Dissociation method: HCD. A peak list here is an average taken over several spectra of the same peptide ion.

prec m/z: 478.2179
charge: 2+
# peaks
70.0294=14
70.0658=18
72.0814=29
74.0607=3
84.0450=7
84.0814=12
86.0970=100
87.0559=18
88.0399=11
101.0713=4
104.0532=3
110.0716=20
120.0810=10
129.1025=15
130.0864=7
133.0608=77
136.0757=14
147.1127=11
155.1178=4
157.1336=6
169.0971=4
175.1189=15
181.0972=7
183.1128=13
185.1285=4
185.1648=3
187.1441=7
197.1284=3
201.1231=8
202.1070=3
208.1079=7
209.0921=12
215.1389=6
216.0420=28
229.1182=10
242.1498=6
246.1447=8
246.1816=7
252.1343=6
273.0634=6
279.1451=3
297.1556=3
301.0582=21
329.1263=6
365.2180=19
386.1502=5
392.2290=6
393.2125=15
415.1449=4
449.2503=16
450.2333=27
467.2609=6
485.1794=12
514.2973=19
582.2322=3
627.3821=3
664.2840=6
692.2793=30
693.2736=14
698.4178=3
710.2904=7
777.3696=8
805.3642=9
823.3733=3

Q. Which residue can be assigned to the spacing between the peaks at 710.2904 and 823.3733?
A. It works out to 113.0829, which fits leucine or isoleucine (L/I) (residue mass 113.0841).

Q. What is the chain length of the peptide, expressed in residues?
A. Residue count: 8.

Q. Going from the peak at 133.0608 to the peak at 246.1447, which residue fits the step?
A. Between the peaks lies a gap of 113.0839, matching leucine or isoleucine (L/I), for which the residue mass is 113.0841.

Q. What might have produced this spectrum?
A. QPALGY[Phospho]LN - confident

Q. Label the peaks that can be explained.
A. imm(P) (70.0658), imm(Q-NH3) (84.0450), imm(L/I) (86.0970), imm(N) (87.0559), a_1 (101.0713), y_1 (133.0608), imm(Y) (136.0757), internal-AL-CO (157.1336), internal-PA (169.0971), internal-AL (185.1285), b_2-H2O (208.1079), b_2-NH3 (209.0921), imm(Y(ph)) (216.0420), y_2-NH3 (229.1182), internal-ALG (242.1498), y_2 (246.1447), internal-GY[Phospho]-CO (273.0634), b_3-H2O (279.1451), b_3 (297.1556), internal-GY[Phospho] (301.0582), b_4-H2O (392.2290), b_4-NH3 (393.2125), b_5-H2O (449.2503), b_5-NH3 (450.2333), b_5 (467.2609), internal-ALGY[Phospho] (485.1794), internal-PALGY[Phospho] (582.2322), b_6-H2O (692.2793), b_6-H2O 13C (693.2736), b_6 (710.2904), b_7-H2O (805.3642), b_7 (823.3733)